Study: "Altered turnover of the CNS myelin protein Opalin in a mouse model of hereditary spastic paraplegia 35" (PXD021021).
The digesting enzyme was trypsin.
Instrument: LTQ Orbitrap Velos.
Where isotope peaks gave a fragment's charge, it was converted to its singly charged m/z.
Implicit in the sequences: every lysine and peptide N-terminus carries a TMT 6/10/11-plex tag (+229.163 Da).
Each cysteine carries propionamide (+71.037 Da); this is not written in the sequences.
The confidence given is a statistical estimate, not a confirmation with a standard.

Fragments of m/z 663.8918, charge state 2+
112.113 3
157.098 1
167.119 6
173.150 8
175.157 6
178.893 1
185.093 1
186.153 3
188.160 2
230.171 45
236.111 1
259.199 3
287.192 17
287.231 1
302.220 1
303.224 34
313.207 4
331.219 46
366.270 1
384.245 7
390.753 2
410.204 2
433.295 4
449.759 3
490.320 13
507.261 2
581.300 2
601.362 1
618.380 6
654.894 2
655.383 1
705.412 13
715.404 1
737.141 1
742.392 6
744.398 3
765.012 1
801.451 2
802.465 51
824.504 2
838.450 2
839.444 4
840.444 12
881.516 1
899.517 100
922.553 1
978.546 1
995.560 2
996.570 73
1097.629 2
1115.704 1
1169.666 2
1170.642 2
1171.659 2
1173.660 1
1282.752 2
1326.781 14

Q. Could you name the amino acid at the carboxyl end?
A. Glycine, i.e. G.

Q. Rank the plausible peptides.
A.
1. TPPPSQGKG: 0.99

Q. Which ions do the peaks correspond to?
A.
157.10 → int. PS-CO
185.09 → int. PS
230.17 → whole tag
303.22 → a1
331.22 → b1
410.20 → int. PPSQ
433.30 → y2
490.32 → y3
507.26 → int. PPPSQ
618.38 → y4
654.89 → precursor-H2O++
655.38 → precursor-NH3++
705.41 → y5
802.47 → y6
899.52 → y7
996.57 → y8
1326.78 → precursor

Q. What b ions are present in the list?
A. b1.